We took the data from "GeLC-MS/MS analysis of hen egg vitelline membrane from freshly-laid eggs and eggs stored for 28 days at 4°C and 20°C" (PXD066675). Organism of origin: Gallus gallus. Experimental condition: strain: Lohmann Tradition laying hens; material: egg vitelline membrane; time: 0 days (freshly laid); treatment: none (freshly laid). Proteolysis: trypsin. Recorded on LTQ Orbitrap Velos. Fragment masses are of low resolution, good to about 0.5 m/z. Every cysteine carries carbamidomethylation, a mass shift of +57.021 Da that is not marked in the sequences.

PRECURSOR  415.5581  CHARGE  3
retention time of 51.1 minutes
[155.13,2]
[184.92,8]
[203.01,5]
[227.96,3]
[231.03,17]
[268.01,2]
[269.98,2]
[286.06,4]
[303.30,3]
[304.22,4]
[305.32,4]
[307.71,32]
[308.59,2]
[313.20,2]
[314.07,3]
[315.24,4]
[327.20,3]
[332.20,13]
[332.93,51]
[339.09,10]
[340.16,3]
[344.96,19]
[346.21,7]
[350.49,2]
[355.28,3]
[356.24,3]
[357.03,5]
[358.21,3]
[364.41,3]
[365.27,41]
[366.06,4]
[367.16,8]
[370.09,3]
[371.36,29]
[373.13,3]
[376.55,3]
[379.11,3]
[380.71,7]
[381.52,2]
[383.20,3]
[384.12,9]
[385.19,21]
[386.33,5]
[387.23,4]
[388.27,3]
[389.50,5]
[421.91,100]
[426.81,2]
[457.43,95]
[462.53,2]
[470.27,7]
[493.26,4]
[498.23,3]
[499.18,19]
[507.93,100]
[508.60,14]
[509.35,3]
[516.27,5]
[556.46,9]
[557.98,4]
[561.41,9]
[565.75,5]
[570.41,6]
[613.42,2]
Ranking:
* DDTALN(deam)GIRLR [98%]
Modified residues: deamidation on N6 | Molecular formula: C51H89N17O19 | Calculated monoisotopic mass: 1243.6521 Da | Intensity explained: 61% | Bond coverage: 6 of 10 | Order not fixed by the main ion series: I8-R11
Explained peaks: {"231.03": "b2", "307.71": "y5(2+)", "332.20": "b3", "339.09": "y9(3+)", "344.96": "b7(2+)", "365.27": "y6(2+)", "385.19": "b4-H2O", "386.33": "b4-H2O isotope", "421.91": "y7(2+)", "457.43": "y8(2+)", "507.93": "y9(2+)", "516.27": "b5", "556.46": "y10-H2O(2+)"}